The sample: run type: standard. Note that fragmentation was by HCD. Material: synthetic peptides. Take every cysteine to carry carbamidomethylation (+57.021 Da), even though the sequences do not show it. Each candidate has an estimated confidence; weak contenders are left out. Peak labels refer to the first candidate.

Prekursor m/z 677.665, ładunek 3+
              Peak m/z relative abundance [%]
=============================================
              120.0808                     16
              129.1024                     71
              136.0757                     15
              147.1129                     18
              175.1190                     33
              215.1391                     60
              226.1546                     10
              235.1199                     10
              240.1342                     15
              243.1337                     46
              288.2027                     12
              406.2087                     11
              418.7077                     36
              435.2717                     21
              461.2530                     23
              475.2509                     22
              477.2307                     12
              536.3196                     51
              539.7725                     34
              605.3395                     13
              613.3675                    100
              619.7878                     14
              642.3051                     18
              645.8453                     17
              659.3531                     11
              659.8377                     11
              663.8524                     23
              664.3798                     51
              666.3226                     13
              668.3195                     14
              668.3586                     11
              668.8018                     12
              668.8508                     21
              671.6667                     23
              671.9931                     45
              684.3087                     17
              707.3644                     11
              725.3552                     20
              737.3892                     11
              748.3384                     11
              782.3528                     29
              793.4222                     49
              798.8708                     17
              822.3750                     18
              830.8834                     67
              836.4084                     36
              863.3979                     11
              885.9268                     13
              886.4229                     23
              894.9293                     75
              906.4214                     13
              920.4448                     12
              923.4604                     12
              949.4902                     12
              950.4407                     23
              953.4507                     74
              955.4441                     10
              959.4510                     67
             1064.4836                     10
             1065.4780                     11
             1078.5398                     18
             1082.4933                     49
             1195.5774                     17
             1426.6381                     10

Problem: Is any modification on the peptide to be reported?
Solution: Negative.

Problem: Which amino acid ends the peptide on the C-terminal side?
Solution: Arginine, symbol R.

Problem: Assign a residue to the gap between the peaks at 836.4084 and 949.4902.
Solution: That is a gap of 113.0818, so it matches leucine or isoleucine (L/I) (residue mass 113.0841).

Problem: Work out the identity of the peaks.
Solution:
| m/z | ion |
|---|---|
| 175.1190 | y1 |
| 288.2027 | y2 |
| 435.2717 | y3 |
| 536.3196 | y4 |
| 664.3798 | y5 |
| 793.4222 | y6 |
| 953.4507 | y7 |
| 477.2307 | y7 2+ |
| 1082.4933 | y8 |
| 1195.5774 | y9 |
| 1426.6381 | y11 |
| 782.3528 | y12 2+ |
| 830.8834 | y13 2+ |
| 894.9293 | y14 2+ |
| 959.4510 | y15 2+ |
| 243.1337 | b2 |
| 605.3395 | b5 |
| 836.4084 | b7 |
| 418.7077 | b7 2+ |
| 949.4902 | b8 |
| 475.2509 | b8 2+ |
| 1078.5398 | b9 |
| 539.7725 | b9 2+ |
| 619.7878 | b10 2+ |
| 684.3087 | b11 2+ |
| 748.3384 | b12 2+ |
| 1064.4836 | y8-H2O |
| 822.3750 | y13-NH3 2+ |
| 885.9268 | y14-H2O 2+ |
| 886.4229 | y14-NH3 2+ |
| 950.4407 | y15-H2O 2+ |
| 659.3531 | b6-NH3 |
| 863.3979 | b14-H2O 2+ |
| 215.1391 | a2 |
| 671.6667 | precursor-H2O 3+ |
| 671.9931 | precursor-NH3 3+ |
| 226.1546 | int. KP |
| 235.1199 | int. PH |
| 120.0808 | imm. F |
| 1065.4780 | y8-H2O isotope |

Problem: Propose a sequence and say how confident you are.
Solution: IEKPHACIECEQTFLR
Probability correct: 99%

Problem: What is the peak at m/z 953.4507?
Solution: For m/z 953.4507, the assignment is y7: the last 7 residues (CEQTFLR), charge 1+.

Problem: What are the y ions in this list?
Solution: y1, y2, y3, y4, y5, y6, y7, y8, y9, y11, y12, y13, y14 and y15.

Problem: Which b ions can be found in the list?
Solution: b2, b5, b7, b8, b9, b10, b11 and b12.